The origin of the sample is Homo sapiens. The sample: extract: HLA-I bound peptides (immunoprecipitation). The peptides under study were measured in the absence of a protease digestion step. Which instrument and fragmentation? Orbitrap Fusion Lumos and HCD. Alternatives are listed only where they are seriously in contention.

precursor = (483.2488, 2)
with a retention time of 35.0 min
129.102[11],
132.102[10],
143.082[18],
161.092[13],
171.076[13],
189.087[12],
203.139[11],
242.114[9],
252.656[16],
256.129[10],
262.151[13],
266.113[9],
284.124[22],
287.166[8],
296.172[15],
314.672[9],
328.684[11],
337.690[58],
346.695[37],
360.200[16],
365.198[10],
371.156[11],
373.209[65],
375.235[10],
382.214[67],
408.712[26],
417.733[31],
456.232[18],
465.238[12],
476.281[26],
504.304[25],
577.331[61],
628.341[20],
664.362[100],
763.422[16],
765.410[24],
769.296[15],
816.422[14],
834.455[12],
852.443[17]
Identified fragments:
262.151,y2
284.124,b3-H2O
371.156,b4-H2O
375.235,y3
476.281,y4
577.331,y5
664.362,y6
765.410,y7
852.443,y8
Sequences that fit:
  (+42.01)-ASTSTTIRS 0.99
Elemental formula: C38H68N12O17 | Monoisotopic mass: 964.4825 Da | Bond coverage: 7 of 8 | Measured neutral mass: 964.483 Da | Stretches of unproven order: R8-S9